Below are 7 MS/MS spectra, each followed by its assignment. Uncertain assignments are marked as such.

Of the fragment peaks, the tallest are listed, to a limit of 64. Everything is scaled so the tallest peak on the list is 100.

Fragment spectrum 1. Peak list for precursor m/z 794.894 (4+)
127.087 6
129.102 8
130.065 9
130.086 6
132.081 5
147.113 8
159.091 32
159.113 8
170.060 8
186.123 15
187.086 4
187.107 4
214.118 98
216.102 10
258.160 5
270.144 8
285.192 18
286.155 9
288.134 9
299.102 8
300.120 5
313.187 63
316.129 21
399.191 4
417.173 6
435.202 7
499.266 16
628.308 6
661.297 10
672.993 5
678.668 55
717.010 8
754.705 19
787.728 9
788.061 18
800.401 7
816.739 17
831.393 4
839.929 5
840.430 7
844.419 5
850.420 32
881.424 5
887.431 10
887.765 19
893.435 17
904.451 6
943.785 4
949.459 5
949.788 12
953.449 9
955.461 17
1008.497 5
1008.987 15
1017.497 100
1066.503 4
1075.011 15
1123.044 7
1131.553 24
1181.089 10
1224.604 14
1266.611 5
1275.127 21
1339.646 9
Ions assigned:
147.113: y1
435.202: y3
661.297: y5
839.929: y14(2+)
904.451: y15(2+)
1017.497: y17(2+)
678.668: y17(3+)
1075.011: y18(2+)
717.010: y18(3+)
1131.553: y19(2+)
754.705: y19(3+)
1181.089: y20(2+)
787.728: y20(3+)
1224.604: y21(2+)
816.739: y21(3+)
1275.127: y22(2+)
850.420: y22(3+)
1339.646: y23(2+)
893.435: y23(3+)
955.461: y24(3+)
214.118: b2
313.187: b3
499.266: b4
628.308: b5
129.102: y1-H2O
130.086: y1-NH3
1008.497: y17-H2O(2+)
1008.987: y17-NH3(2+)
1066.503: y18-NH3(2+)
1123.044: y19-NH3(2+)
1266.611: y22-NH3(2+)
186.123: a2
285.192: a3
159.113: int SV-CO
187.107: int SV
258.160: int VW-CO
286.155: int VW
288.134: int WE-CO
316.129: int WE
159.091: imm(W)
788.061: y20(3+) iso1
840.430: y14(2+) iso1
Candidates, best first: {"(+43.01)-GLVWETSVLDPEEGIRFRGMSIPEC(+57.02)QK": "very likely, 90%"}
Modifications: carbamylation on the N-terminus and carbamidomethylation on C25; Intensity explained: 83%; Measured neutral mass: 3175.547 Da

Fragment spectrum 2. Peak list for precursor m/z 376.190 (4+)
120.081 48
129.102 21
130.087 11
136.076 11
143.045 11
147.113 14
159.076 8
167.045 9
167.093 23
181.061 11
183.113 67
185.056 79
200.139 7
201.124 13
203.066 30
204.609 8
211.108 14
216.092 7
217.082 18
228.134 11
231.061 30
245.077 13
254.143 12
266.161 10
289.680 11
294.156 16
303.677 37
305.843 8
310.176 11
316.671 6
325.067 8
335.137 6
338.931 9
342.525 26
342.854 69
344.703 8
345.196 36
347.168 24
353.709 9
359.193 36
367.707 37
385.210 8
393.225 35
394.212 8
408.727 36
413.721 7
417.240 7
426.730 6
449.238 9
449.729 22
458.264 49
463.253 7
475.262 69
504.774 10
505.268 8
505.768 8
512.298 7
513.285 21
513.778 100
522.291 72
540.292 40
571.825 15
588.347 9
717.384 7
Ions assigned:
147.113: y1
310.176: y2
717.384: y5
359.193: y5(2+)
408.727: y6(2+)
458.264: y7(2+)
305.843: y7(3+)
522.291: y8(2+)
571.825: y9(2+)
231.061: b2
129.102: y1-H2O
130.087: y1-NH3
513.778: y8-NH3(2+)
203.066: a2
136.076: imm(Y)
Candidates, best first: {"DDEVQVVRGH(+57.02)YK": "likely, 70%", "something unlisted": "long shot, 30%"}
Measured neutral mass: 1500.731 Da

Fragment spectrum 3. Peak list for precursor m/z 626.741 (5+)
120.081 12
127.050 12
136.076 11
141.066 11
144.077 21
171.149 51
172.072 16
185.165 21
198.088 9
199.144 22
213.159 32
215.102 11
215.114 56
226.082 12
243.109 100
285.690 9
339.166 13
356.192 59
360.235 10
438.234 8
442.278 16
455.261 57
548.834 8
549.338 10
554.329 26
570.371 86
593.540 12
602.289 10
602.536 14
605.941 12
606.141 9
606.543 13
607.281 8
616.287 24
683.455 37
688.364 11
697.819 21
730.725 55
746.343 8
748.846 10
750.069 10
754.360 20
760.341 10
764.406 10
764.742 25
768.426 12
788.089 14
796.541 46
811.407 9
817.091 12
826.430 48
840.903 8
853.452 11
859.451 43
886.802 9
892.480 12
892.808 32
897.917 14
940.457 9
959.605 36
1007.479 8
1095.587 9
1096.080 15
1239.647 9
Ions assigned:
360.235: y3
570.371: y5
285.690: y5(2+)
683.455: y6
796.541: y7
959.605: y8
548.834: y9(2+)
1095.587: y17(2+)
730.725: y17(3+)
764.406: y18(3+)
788.089: y19(3+)
826.430: y20(3+)
859.451: y21(3+)
892.480: y22(3+)
172.072: b1
243.109: b2
356.192: b3
455.261: b4
554.329: b5
768.426: b7
226.082: b2-NH3
339.166: b3-NH3
438.234: b4-NH3
144.077: a1
215.114: a2
171.149: int VV-CO
185.165: int IV-CO
199.144: int VV
213.159: int IV
215.102: int VD
120.081: imm(F)
136.076: imm(Y)
549.338: y9(2+) iso1
764.742: y18(3+) iso1
892.808: y22(3+) iso1
1096.080: y17(2+) iso1
Candidates, best first: {"(+57.02)-NAIVVVDATPFRQWYESHYLLPLGRK": "very likely, 85%", "something unlisted": "long shot, 15%"}
Modifications: carbamidomethylation on the N-terminus; Intensity explained: 76%; Measured neutral mass: 3128.669 Da

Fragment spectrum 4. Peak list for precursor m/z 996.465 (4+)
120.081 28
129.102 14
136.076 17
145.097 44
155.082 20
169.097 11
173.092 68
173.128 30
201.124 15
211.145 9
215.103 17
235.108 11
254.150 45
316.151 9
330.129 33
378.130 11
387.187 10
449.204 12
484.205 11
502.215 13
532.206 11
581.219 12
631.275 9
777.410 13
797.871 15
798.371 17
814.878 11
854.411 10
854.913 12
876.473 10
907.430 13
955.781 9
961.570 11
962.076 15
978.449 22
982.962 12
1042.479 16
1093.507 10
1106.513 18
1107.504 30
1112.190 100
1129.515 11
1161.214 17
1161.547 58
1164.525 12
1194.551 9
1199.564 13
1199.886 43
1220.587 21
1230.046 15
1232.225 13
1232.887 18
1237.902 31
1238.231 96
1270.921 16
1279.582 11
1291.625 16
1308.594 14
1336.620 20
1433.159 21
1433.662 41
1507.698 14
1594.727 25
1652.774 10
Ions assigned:
581.219: y4
907.430: y7
1107.504: y9
1220.587: y10
1291.625: y11
1507.698: y13
1594.727: y14
797.871: y14(2+)
854.411: y15(2+)
982.962: y17(2+)
1230.046: y21(2+)
1279.582: y22(2+)
1433.159: y24(2+)
955.781: y24(3+)
1112.190: y28(3+)
1161.214: y29(3+)
1199.564: y30(3+)
1237.902: y31(3+)
1270.921: y32(3+)
173.092: b2
387.187: b4
502.215: b5
129.102: y1-H2O
155.082: b2-H2O
254.150: b3-H2O
484.205: b5-H2O
631.275: b6-H2O
854.913: b15-H2O(2+)
1129.515: b19-H2O(2+)
145.097: a2
173.128: int TV-CO
201.124: int TV
211.145: int PL
215.103: int VD
316.151: int TVD
330.129: int VDD
378.130: int DDF
777.410: int PLC(+57.02)VH(+57.02)L
120.081: imm(F)
136.076: imm(Y)
798.371: y14(2+) iso1
1161.547: y29(3+) iso1
1238.231: y31(3+) iso1
1433.662: y24(2+) iso1
Candidates, best first: {"ATVDDFPLC(+57.02)VH(+57.02)LVSDEYEQLSSEALEAGRIC(+57.02)C(+57.02)NK": "likely, 70%", "something unlisted": "long shot, 30%"}
Measured neutral mass: 3981.831 Da

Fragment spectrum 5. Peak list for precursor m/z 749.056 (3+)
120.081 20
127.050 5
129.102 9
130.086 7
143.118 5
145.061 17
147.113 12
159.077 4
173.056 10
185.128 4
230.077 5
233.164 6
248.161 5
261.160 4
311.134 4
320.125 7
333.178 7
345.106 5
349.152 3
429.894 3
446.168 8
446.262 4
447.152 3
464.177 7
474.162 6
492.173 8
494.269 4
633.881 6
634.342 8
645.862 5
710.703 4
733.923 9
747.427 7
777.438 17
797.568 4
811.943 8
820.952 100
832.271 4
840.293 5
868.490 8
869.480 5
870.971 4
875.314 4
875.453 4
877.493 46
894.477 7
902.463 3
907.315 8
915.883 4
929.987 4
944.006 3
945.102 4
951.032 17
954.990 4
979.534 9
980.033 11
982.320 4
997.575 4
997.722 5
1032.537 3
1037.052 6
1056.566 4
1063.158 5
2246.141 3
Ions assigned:
147.113: y1
333.178: y3
446.262: y4
634.342: y6
747.427: y7
997.575: y9
633.881: y11(2+)
733.923: y13(2+)
777.438: y14(2+)
820.952: y15(2+)
877.493: y16(2+)
951.032: y17(2+)
979.534: y18(2+)
1037.052: y19(2+)
173.056: b2
345.106: b4
492.173: b5
129.102: y1-H2O
130.086: y1-NH3
811.943: y15-H2O(2+)
868.490: y16-H2O(2+)
1056.566: y20-H2O(2+)
474.162: b5-H2O
145.061: a2
464.177: a5
159.077: int SA
230.077: int GN(+0.98)G
233.164: int FI-CO
261.160: int FI
320.125: int N(+0.98)GF
120.081: imm(F)
980.033: y18(2+) iso1
Candidates, best first: {"DGN(+0.98)GFISSAELRHLLSTLGEK": "very likely, 95%"}
Modifications: deamidation on N3; Intensity explained: 74%; Measured neutral mass: 2244.146 Da

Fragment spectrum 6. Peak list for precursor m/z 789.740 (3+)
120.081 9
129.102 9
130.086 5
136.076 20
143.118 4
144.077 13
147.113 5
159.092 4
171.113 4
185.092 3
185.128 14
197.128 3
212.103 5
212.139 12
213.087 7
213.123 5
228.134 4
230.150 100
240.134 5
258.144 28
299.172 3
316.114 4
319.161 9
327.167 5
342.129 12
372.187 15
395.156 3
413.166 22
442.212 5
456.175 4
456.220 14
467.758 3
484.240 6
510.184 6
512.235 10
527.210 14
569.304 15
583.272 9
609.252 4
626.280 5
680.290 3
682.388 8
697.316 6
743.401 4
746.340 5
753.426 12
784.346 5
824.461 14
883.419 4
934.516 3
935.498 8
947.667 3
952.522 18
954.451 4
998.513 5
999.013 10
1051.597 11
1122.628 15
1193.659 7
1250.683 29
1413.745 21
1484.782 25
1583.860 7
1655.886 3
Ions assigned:
147.113: y1
319.161: y3
456.220: y4
569.304: y5
682.388: y6
753.426: y7
824.461: y8
952.522: y9
1051.597: y10
1122.628: y11
1193.659: y12
1250.683: y13
1413.745: y14
1484.782: y15
1583.860: y16
998.513: y20(2+)
258.144: b2
372.187: b3
784.346: b7
883.419: b8
954.451: b9
129.102: y1-H2O
130.086: y1-NH3
934.516: y9-H2O
935.498: y9-NH3
467.758: y9-H2O(2+)
240.134: b2-H2O
230.150: a2
143.118: int AV-CO
171.113: int AV
185.092: int PD-CO
185.128: int AI
212.103: int NP
213.087: int PD
228.134: int IN
299.172: int AVQ
316.114: int DEA
342.129: int PDE
413.166: int PDEA
456.175: int NPDE
512.235: int PDEAV
583.272: int PDEAVA
136.076: imm(Y)
999.013: y20(2+) iso1
Candidates, best first: {"(+57.02)-SINPDEAVAYGAAVQAAILHGDK": "likely, 75%", "something unlisted": "long shot, 25%"}
Measured neutral mass: 2366.198 Da

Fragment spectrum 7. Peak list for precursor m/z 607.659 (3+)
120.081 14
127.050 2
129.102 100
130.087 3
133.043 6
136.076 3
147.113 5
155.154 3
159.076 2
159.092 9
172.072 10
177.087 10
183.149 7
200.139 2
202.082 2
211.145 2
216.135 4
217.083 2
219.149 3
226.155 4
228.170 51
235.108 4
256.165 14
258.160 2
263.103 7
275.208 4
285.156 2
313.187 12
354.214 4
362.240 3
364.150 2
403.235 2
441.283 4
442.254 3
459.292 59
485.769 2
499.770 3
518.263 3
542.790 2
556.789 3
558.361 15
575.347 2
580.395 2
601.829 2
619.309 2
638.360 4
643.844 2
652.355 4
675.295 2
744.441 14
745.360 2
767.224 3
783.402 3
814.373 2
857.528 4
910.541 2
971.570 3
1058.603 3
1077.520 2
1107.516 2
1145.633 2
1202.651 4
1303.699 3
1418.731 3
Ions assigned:
147.113: y1
275.208: y2
362.240: y3
459.292: y4
558.361: y5
744.441: y6
857.528: y7
971.570: y8
1058.603: y9
1145.633: y10
1202.651: y11
601.829: y11(2+)
1303.699: y12
652.355: y12(2+)
1418.731: y13
783.402: y14(2+)
256.165: b2
403.235: b3
518.263: b4
619.309: b5
1077.520: b10
130.087: y1-NH3
441.283: y4-H2O
643.844: y12-NH3(2+)
745.360: b7-H2O
129.102: a1
228.170: a2
159.076: int TG
202.082: int SN
216.135: int SK
217.083: int DT
235.108: int FD-CO
263.103: int FD
313.187: int PSK
364.150: int FDT
120.081: imm(F)
159.092: imm(W)
Candidates, best first: {"(+57.02)-VVFDTGSSNLWVPSKK": "likely, 70%", "something unlisted": "long shot, 30%"}
Measured neutral mass: 1819.955 Da

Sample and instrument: The sample was taken from Trichoplusia ni. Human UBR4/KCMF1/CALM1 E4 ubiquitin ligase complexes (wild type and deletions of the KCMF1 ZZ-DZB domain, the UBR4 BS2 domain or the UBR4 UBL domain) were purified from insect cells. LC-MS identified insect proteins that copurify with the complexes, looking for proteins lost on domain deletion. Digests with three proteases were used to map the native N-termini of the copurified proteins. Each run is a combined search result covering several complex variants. Sample details: strain: High Five cells; material: purified recombinant human UBR4/KCMF1/CALM1 complex with copurified insect proteins; extract: HisTrap affinity and size-exclusion purification. Digestion of the proteins employed trypsin. Acquisition details: instrument Orbitrap Exploris 480, fragmentation HCD.